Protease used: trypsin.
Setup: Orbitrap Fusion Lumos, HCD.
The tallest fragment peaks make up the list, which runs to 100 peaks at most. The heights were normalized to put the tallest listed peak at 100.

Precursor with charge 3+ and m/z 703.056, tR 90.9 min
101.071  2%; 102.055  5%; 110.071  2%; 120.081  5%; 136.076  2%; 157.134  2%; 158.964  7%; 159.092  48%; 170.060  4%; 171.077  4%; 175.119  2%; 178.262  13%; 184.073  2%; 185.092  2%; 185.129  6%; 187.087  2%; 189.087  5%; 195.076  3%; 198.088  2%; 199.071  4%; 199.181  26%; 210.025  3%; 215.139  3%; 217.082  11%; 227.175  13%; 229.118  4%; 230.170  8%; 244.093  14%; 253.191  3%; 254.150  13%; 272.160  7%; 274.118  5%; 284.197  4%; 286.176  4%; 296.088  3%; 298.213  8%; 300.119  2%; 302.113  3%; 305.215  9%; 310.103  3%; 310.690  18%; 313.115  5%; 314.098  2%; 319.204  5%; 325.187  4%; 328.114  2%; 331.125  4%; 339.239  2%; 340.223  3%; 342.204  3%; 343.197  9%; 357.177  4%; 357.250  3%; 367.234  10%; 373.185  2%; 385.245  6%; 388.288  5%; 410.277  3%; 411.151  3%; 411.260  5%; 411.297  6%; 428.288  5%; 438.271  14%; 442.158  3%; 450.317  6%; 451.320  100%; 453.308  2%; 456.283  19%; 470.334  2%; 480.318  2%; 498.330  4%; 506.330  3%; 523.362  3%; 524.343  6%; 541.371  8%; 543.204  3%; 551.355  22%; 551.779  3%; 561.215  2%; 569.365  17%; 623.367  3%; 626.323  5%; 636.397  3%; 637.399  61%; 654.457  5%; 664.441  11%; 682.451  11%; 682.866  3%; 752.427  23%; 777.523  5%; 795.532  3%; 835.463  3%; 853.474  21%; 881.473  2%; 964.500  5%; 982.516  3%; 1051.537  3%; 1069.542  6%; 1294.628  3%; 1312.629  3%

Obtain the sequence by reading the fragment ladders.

The precursor is at m/z 703.056, its charge is 3+, and its neutral mass is 2106.146 Da.

y series (read from the C-terminus; start 19.018, water plus a proton):
y1 451.320: +432.302 = K(+304.21)
y2 637.399: +186.079 = W
y3 752.427: +115.028 = D
y4 853.474: +101.047 = T
y5 982.516: +129.042 = E
y6 1069.542: +87.026 = S
y8 1312.629: +243.087 = a gap that fits D + Q, or E + N, or G + W (order open)
The last y ion falls 794.52 short of MH+, which corresponds to a gap (residues unknown)

b series, N-terminal end first, starting from the mass of a proton (1.007):
b2 227.175: +226.168 = a mass that would fit L/I + L/I
b3 284.197: +57.022 = G
b4 385.245: +101.048 = T
b5 498.330: +113.085 = L/I
b6 569.365: +71.035 = A
b7 682.451: +113.086 = L/I
b8 795.532: +113.081 = L/I

Partial sequence: {226.168}GTLALL{243.087}SETDWK[TMTpro]. Read L as L or I.

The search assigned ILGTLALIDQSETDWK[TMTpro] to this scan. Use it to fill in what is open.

The gap of 226.168 is IL, calculated 226.168.
The gap of 243.087 is DQ, calculated 243.086.
The peptide's calculated mass is 2106.153 Da.

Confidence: 0.99
Ions assigned: 101.071 = imm Q; 102.055 = imm E; 157.134 = internal-LA-CO; 159.092 = imm W; 185.129 = internal-LA; 189.087 = internal-SE-CO; 199.071 = internal-SE-H2O; 199.181 = a2; 215.139 = internal-TL; 217.082 = internal-SE; 227.175 = b2; 229.118 = internal-ID; 244.093 = internal-DQ; 254.150 = internal-LGT-H2O; 272.160 = internal-LGT; 274.118 = internal-DW-CO; 284.197 = b3; 286.176 = internal-TLA; 298.213 = internal-LAL; 302.113 = internal-DW; 305.215 = intact tag; 310.690 = y2-NH3 2+; 313.115 = internal-DQS-H2O; 319.204 = y2 2+; 331.125 = internal-DQS; 342.204 = internal-LID; 343.197 = internal-GTLA; 357.177 = internal-IDQ; 357.250 = a4; 367.234 = b4-H2O; 385.245 = b4; 411.297 = internal-LALI; 451.320 = y1; 470.334 = a5; 480.318 = b5-H2O; 498.330 = b5; 541.371 = a6; 551.355 = b6-H2O; 569.365 = b6; 637.399 = y2; 654.457 = a7; 664.441 = b7-H2O; 682.451 = b7; 752.427 = y3; 777.523 = b8-H2O; 795.532 = b8; 835.463 = y4-H2O; 853.474 = y4; 964.500 = y5-H2O; 982.516 = y5; 1051.537 = y6-H2O; 1069.542 = y6; 1294.628 = y8-H2O; 1312.629 = y8